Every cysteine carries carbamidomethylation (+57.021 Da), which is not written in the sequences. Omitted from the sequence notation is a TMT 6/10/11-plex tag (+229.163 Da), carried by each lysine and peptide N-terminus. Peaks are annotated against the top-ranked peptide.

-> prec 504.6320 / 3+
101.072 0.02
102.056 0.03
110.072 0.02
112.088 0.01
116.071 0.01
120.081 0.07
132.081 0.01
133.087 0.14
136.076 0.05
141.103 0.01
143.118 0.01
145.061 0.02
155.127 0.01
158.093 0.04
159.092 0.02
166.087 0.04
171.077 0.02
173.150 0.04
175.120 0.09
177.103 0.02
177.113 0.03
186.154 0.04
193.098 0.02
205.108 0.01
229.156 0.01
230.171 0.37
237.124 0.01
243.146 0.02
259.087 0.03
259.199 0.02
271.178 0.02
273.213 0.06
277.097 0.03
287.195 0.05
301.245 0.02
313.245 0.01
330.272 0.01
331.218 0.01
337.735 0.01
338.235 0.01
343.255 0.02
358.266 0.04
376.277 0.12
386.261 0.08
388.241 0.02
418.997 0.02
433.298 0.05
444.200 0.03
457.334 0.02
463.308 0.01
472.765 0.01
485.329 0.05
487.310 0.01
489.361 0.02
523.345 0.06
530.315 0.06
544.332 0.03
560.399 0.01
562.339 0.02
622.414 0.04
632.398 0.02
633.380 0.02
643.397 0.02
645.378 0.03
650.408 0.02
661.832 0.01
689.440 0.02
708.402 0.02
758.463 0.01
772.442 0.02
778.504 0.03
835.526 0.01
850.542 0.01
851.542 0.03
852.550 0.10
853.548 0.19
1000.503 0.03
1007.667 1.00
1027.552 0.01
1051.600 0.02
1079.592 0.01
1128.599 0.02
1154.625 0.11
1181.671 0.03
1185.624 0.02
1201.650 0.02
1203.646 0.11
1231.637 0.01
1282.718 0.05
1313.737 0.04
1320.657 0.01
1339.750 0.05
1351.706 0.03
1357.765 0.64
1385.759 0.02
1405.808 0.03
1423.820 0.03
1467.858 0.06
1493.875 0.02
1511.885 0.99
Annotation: none made
Candidate: unidentified
Precursor neutral mass: 1510.874 Da

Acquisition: The biological material was derived from Cupriavidus necator H16. Experimental condition: strain: H16; material: cells. The protein sample was treated with trypsin for digestion. Tandem mass spectra were obtained on Q Exactive. Fragment peaks have been charge-reduced to 1+ wherever their charge could be determined.